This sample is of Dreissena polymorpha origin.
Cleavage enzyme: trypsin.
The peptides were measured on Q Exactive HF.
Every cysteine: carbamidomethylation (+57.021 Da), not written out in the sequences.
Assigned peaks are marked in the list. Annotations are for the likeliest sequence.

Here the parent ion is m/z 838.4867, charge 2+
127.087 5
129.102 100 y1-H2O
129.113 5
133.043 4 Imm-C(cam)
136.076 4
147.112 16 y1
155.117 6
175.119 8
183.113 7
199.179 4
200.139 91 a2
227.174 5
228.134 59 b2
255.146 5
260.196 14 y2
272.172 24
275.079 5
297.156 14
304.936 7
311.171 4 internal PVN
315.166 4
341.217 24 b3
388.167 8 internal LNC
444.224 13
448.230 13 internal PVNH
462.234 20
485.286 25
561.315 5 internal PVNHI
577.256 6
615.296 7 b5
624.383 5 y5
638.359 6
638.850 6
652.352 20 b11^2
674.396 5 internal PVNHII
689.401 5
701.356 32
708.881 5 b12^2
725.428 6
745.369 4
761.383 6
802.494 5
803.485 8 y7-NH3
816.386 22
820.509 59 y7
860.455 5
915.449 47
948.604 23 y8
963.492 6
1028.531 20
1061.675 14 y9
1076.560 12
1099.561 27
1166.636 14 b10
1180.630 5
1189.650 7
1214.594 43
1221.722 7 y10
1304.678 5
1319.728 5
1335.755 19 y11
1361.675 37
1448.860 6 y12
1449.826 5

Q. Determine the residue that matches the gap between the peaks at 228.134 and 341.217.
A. Gap of 113.083 observed, consistent with residue mass 113.084 for leucine or isoleucine (L/I).

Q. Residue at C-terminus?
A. Lysine, symbol K.

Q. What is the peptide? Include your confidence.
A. NILNCIKPVNHIIK (prob. 99%)

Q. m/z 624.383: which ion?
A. You are looking at y5 at m/z 624.383, which corresponds to the last 5 residues (NHIIK), charge 1+.

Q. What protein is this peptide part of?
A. glutamate dehydrogenase [NAD(P)(+)] (DPMN_024306, A0A9D4LPJ0), residues 89 to 102.